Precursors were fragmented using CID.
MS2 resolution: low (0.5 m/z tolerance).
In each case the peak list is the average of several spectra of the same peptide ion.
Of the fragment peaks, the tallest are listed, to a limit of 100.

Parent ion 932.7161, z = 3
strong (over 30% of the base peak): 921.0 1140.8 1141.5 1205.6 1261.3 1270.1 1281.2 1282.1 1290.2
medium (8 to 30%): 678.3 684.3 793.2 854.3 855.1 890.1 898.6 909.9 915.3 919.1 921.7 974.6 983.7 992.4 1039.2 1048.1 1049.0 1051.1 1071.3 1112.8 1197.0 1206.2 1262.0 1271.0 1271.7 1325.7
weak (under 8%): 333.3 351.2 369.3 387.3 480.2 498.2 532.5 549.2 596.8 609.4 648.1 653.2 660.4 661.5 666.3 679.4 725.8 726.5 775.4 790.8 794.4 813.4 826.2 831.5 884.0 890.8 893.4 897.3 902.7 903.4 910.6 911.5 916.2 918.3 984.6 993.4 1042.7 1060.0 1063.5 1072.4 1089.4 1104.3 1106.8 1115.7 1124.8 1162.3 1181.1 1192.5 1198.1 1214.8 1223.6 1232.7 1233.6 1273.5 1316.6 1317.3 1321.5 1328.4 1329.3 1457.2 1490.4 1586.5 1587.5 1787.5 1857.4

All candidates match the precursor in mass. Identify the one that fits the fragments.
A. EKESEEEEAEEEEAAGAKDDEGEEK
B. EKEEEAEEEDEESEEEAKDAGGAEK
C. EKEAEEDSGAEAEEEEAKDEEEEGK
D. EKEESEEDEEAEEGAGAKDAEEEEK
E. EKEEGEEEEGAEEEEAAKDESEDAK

EKEEGEEEEGAEEEEAAKDESEDAK, choice E.

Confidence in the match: 0.99
Fragment annotation: 498.2: b4-H2O; 549.2: y5; 661.5: y12^2; 678.3: y6; 679.4: y6+i; 684.3: b6-H2O; 725.8: y13^2; 793.2: y7; 854.3: y16^2; 902.7: b16^2; 909.9: y17-H2O^2; 919.1: y17^2; 921.0: y8; 983.7: y18^2; 992.4: y9; 993.4: y9+i; 1039.2: y19-H2O^2 or y19-NH3^2; 1048.1: y19^2; 1051.1: b19-H2O^2; 1060.0: b19^2; 1063.5: y10; 1071.3: b9-H2O; 1089.4: b9; 1112.8: y20^2; 1140.8: y21^2; 1192.5: y11; 1205.6: y22^2; 1270.1: y23^2; 1281.2: b23-H2O^2; 1290.2: b23^2; 1321.5: y12; 1325.7: b24^2; 1328.4: b12-H2O; 1329.3: b12-H2O+i; 1586.5: b14-H2O